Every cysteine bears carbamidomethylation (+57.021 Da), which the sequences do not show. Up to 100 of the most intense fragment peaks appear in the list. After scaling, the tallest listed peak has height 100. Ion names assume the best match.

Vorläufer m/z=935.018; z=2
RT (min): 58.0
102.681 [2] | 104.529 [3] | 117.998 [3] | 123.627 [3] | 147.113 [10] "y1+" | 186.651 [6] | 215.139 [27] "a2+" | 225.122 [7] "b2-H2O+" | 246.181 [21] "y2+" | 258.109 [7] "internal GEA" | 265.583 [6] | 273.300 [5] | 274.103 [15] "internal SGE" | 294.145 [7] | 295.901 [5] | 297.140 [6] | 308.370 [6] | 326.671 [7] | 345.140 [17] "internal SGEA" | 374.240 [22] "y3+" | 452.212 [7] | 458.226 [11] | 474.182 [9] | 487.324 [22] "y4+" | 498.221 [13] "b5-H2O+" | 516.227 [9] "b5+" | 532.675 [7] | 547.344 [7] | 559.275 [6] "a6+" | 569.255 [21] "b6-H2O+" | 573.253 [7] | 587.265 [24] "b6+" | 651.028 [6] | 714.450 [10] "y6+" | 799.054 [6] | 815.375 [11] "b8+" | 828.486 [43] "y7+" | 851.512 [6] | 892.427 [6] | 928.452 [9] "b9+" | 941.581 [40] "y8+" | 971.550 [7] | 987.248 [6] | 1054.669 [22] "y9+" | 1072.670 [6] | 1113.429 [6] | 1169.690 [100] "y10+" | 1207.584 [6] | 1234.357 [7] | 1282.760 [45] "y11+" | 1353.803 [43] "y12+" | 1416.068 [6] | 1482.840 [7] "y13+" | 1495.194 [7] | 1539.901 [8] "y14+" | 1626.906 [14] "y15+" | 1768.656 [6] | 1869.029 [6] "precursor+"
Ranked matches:
#1 EISGEAIDLINNLLQVK [very high, 99%]
Chemical formula: C82H141N21O28; Monoisotopic mass: 1868.0255 Da; Explained intensity: 75%; Residues the ladder does not order: E1-I2, N12-L13

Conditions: Recorded for this sample: run type: standard. Fragmentation used: HCD. Material: synthetic peptides.